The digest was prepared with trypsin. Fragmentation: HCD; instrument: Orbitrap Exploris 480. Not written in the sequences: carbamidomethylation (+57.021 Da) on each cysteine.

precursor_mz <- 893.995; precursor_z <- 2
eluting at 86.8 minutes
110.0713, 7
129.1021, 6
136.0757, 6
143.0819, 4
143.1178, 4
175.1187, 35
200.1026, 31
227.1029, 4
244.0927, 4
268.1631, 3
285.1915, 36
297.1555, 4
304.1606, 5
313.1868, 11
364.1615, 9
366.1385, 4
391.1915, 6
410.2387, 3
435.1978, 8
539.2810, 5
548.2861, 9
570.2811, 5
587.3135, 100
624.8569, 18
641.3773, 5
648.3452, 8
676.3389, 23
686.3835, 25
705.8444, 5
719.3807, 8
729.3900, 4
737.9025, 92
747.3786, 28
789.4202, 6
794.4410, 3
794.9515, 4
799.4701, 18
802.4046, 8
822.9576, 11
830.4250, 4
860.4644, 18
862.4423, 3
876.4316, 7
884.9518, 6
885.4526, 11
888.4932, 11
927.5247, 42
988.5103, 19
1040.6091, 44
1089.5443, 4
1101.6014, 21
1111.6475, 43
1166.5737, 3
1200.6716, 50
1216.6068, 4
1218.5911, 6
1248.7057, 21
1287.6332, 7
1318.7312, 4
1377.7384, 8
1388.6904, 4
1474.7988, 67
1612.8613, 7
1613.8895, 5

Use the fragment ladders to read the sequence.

Precursor m/z 893.995, charge 2+, neutral mass 1785.975 Da.

Reading the y ions from the C-terminus, with water plus a proton (19.018) as the start:
y1 175.1187: +156.1009 = R
y3 391.1915: +216.0728 = a mass that would fit D + T, or E + S
y5 587.3135: +196.1220 = a mass that would fit P + V
y6 686.3835: +99.0700 = V
y7 799.4701: +113.0866 = L/I
y8 927.5247: +128.0546 = Q
y9 1040.6091: +113.0844 = L/I
y10 1111.6475: +71.0384 = A
y11 1248.7057: +137.0582 = H
y12 1377.7384: +129.0327 = E
y13 1474.7988: +97.0604 = P
From the final y ion to the full peptide (MH+): 312.18 = tentatively R + R

b ladder as read from the N-terminus, with a proton (1.007) as the base:
b2 143.0819: +142.0746 = tentatively A + A
b3 200.1026: +57.0207 = G
b4 313.1868: +113.0842 = L/I
b5 410.2387: +97.0519 = P
b6 539.2810: +129.0423 = E
b7 676.3389: +137.0579 = H
b8 747.3786: +71.0397 = A
b9 860.4644: +113.0858 = L/I
b10 988.5103: +128.0459 = Q
b11 1101.6014: +113.0911 = L/I
b12 1200.6716: +99.0702 = V
b(n) 1612.8613: +412.1897 = an unresolved gap
Taking water and the last b ion from MH+ leaves 156.11 = R

Partial sequence: <gap 142.0746>GLPEHALQLV<gap 196.1220><gap 216.0728>R. L stands for leucine or isoleucine, which have the same mass.

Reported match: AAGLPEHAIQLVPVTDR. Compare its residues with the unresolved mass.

142.0746: AA, 142.074 by calculation
196.1220: PV, 196.121 by calculation
216.0728: TD, 216.075 by calculation
The whole peptide comes to 1785.974 Da, against 1785.975 measured.

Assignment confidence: very strong
Fragment matches: y5 at 587.3135; y13²⁺ at 737.9025; y13 at 1474.7988; b12 at 1200.6716; y9 at 1040.6091; y10 at 1111.6475; y8 at 927.5247; a4 at 285.1915; y1 at 175.1187; b3 at 200.1026; b8 at 747.3786; y6 at 686.3835; b7 at 676.3389; y11 at 1248.7057; b11 at 1101.6014; b10 at 988.5103; b9 at 860.4644; y7 at 799.4701; y11²⁺ at 624.8569; y15²⁺ at 822.9576; b4 at 313.1868; PEH internal at 364.1615; PEHAI internal at 548.2861; y12 at 1377.7384; a7 at 648.3452; a8 at 719.3807; PEHA internal at 435.1978; Imm-H at 110.0713; b16 at 1612.8613; y3 at 391.1915; y5-NH3 at 570.2811; b6 at 539.2810; y13-NH3²⁺ at 729.3900; PE internal at 227.1029; b2 at 143.0819; b5 at 410.2387; y14²⁺ at 794.4410; GLP internal at 268.1631